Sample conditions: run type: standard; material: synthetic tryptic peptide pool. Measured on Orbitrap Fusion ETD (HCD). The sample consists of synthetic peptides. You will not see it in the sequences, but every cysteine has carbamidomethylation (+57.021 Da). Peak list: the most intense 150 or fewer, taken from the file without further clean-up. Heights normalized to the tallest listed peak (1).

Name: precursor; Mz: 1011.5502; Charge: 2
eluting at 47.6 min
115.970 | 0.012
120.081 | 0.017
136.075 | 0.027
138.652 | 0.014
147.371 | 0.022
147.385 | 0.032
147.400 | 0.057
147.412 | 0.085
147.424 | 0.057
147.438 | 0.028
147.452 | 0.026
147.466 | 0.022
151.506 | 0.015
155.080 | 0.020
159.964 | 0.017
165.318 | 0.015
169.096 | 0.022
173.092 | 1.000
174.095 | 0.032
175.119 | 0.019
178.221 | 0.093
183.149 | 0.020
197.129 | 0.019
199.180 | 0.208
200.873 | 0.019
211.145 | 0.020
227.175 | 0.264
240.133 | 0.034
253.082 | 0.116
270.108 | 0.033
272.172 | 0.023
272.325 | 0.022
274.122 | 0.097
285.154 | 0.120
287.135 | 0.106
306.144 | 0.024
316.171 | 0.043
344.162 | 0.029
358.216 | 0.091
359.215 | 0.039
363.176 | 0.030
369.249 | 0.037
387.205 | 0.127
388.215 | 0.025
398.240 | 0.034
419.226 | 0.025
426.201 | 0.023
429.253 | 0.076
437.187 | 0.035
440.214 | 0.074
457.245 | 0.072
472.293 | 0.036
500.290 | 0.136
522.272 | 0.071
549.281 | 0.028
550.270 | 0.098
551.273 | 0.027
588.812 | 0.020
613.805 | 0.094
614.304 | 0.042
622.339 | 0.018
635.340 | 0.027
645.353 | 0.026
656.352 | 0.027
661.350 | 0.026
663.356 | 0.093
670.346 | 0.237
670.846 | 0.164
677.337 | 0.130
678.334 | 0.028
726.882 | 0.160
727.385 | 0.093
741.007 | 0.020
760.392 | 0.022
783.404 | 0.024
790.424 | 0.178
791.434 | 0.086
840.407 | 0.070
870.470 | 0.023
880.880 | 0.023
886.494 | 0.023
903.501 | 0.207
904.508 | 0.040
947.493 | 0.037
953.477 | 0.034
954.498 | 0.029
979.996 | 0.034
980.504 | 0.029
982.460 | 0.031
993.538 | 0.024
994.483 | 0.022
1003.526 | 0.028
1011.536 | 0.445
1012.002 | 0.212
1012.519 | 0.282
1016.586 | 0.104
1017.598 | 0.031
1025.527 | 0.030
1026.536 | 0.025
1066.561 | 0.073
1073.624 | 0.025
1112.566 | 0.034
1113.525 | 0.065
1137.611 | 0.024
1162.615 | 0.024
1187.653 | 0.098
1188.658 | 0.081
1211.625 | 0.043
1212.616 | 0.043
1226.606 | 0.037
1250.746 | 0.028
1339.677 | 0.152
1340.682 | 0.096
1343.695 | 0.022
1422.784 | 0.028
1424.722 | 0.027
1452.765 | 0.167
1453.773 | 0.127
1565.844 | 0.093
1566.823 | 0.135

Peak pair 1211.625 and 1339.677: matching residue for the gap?
The residue matching the gap of 128.052 is glutamine (Q), residue mass 128.059.

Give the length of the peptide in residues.
Number of residues: 20.

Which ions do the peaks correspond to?
173.092 y2 +PG | 287.135 y3 +N | 344.162 y4 +G | 457.245 y5 +L | 227.175 b2 +II | 358.216 b3 +M | 429.253 b4 +A | 500.290 b5 +A | 663.356 b6 +Y | 760.392 b7 +P | 1025.527 b10 +AGH | 1112.566 b11 +S | 1211.625 b12 +V | 1339.677 b13 +Q | 670.346 b13^2 | 1452.765 b14 +L | 726.882 b14^2 | 1565.844 b15 +I | 155.080 y2-H2O | 270.108 y3-NH3 | 440.214 y5-NH3 | 645.353 b6-H2O | 870.470 b9-H2O | 661.350 b13-H2O^2 | 199.180 a2 | 472.293 a5 | 1011.536 precursor^2 | 169.096 internal-PA | 274.122 internal-MAA | 285.154 internal-LGN | 306.144 internal-AAY | 316.171 internal-IMA | 363.176 internal-PAGH | 387.205 internal-IMAA | 398.240 internal-ILGN | 437.187 internal-MAAY | 549.281 internal-PAGHSV | 136.075 imm Y | 174.095 y2 isotope | 359.215 b3 isotope | 388.215 internal-IMAA isotope | 670.846 b13^2 isotope | 727.385 b14^2 isotope | 1026.536 b10 isotope | 1212.616 b12 isotope | 1340.682 b13 isotope | 1453.773 b14 isotope | 1566.823 b15 isotope

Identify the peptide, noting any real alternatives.
IIMAAYPAGHSVQLILGNPG
P(correct): 99%

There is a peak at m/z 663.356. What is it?
What appears at m/z 663.356 is b6, namely the first 6 residues (IIMAAY), charge 1+.

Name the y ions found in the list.
y2, y3, y4 and y5.